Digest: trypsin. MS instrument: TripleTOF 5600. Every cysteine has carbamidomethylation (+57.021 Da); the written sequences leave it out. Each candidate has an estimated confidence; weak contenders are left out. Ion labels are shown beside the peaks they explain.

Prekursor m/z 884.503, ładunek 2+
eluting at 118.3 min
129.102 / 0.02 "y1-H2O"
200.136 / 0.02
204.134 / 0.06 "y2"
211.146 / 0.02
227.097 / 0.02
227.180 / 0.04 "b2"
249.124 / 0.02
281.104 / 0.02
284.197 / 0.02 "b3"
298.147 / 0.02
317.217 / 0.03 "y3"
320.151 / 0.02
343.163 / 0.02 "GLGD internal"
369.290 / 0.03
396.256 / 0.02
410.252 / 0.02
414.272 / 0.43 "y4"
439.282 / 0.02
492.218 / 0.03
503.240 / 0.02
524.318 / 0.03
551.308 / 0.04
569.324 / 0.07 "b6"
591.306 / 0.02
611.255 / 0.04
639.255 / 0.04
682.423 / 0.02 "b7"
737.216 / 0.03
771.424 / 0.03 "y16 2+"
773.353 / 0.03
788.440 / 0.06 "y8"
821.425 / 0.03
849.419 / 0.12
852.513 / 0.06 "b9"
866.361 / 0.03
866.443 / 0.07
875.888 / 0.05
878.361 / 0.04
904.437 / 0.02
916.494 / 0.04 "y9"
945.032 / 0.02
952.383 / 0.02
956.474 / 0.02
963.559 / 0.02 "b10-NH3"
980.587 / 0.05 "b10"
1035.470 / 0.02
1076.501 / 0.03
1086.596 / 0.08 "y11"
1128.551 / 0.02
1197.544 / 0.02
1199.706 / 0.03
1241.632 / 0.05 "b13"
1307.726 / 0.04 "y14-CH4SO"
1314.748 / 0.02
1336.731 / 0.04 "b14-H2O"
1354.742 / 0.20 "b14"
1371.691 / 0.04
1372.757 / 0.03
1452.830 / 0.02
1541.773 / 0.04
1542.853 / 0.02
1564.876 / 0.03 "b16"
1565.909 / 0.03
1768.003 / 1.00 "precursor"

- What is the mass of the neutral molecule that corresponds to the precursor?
  Mass (neutral) 1766.991 Da, computed as (m/z − 1.00728) × 2.

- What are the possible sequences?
  ILGLGDLGLQGM[Oxidation]GIPIGK [firm, 99%]

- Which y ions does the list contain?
  y2, y3, y4, y8, y9, y11 and y16.

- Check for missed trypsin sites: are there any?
  Missed cleavages: none.